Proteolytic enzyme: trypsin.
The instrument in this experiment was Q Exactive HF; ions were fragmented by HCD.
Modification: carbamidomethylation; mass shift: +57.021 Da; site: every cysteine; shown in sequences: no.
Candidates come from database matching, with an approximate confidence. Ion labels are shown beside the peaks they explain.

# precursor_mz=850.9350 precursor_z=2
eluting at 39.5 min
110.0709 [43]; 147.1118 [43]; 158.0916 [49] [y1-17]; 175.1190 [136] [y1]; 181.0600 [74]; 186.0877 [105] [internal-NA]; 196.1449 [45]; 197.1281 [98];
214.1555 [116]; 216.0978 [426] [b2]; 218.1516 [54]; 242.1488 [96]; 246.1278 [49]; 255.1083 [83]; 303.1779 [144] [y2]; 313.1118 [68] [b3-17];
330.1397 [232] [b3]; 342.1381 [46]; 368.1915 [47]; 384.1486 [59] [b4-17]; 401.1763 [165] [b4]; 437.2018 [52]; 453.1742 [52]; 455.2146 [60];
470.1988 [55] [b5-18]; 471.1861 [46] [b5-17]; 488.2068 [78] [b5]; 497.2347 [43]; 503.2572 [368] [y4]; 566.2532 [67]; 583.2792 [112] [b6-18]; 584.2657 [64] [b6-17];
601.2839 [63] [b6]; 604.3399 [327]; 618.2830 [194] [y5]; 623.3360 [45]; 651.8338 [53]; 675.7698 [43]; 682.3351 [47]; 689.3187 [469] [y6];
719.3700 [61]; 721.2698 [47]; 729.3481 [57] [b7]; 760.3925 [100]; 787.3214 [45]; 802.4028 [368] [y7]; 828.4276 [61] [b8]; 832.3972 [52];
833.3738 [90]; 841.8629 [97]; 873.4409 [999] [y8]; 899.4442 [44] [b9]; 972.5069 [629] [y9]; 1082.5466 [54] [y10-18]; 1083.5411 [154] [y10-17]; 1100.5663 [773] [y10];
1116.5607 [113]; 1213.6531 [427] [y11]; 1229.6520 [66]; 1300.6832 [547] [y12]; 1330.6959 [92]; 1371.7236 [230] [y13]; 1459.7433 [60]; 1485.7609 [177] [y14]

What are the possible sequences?
SQNASLQVAIADAEQR
Confidence in the match: 99%
Further peaks fit a co-eluting peptide: QLETIDQLHLEYAK, charge 2, m/z 850.95; its peaks: y1 147.1118, y2 218.1516, b2 242.1488, y5 623.3360, y6 760.3925, y9 1116.5607, y10 1229.6520, y11 1330.6959, y12 1459.7433